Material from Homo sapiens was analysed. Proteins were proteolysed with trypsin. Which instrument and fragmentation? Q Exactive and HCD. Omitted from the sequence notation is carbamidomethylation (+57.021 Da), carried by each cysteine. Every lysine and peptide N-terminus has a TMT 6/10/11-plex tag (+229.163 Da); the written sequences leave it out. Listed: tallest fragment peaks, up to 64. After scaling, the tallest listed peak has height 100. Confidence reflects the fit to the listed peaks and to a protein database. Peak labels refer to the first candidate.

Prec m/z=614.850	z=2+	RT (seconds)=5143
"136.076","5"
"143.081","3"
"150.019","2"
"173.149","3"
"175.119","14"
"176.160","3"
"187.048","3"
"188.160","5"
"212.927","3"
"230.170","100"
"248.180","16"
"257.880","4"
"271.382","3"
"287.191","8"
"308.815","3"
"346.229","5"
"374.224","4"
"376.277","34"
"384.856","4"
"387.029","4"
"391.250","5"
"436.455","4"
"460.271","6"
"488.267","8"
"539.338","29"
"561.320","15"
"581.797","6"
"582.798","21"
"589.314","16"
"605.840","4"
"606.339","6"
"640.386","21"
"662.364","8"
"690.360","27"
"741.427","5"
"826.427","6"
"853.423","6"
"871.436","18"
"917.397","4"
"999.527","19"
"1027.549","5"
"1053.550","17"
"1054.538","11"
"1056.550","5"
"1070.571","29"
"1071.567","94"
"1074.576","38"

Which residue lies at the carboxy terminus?
Residue: lysine (K).

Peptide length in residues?
7 residues.

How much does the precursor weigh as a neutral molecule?
Take the m/z, subtract 1.00728, multiply what remains by 2, and you get 1227.685 Da.

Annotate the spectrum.
136.076 = imm. Y, 230.170 = cleaved tag, 287.191 = b1, 346.229 = a2, 374.224 = b2, 376.277 = y1, 460.271 = a3, 488.267 = b3, 539.338 = y2, 561.320 = a4, 589.314 = b4, 605.840 = precursor-H2O++, 606.339 = precursor-NH3++, 640.386 = y3, 662.364 = a5, 690.360 = b5, 741.427 = y4, 853.423 = b6

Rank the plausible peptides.
GSNTTYK [confident]

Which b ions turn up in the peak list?
b1, b2, b3, b4, b5 and b6.

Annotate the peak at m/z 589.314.
The ion at m/z 589.314 is b4, corresponding to the first 4 residues (GSNT), charge 1+.

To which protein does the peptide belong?
Mth938 domain-containing protein (AAMDC, Q9H7C9), residues 18 to 24.

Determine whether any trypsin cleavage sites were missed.
Zero missed sites.